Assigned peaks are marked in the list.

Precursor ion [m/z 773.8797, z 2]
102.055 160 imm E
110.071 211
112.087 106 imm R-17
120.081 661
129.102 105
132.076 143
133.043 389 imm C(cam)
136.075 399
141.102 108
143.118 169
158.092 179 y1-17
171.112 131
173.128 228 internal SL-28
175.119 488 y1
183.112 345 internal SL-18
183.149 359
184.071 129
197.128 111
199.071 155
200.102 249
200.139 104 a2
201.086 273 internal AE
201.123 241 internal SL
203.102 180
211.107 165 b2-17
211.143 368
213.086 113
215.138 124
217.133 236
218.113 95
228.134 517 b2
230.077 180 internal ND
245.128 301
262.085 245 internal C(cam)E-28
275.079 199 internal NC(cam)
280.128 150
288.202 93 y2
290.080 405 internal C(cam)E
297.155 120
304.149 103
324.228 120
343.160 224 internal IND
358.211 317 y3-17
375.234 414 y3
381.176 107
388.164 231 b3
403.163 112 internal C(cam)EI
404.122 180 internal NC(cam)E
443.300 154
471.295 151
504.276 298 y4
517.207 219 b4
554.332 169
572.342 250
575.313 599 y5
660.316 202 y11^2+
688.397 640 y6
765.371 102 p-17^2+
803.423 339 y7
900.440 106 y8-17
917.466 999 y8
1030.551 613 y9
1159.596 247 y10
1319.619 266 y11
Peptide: LNC(cam)EINDLAESLR
Reliability: almost certain, 99%
PTMs: carbamidomethylation on C3
Elemental formula: C63H107N19O24S
Precursor mass error: -0.6 ppm
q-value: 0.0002
Precursor neutral mass: 1545.745 Da

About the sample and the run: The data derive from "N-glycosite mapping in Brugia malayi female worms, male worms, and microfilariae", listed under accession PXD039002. Species of origin: Brugia malayi. Sample conditions: material: microfilariae; time: microfilariae; treatment: PNGase F deglycosylation in 18O water; extract: total tryptic peptides (no enrichment). Cleavage enzyme: trypsin. Mass spectrometer Q Exactive, fragmentation HCD.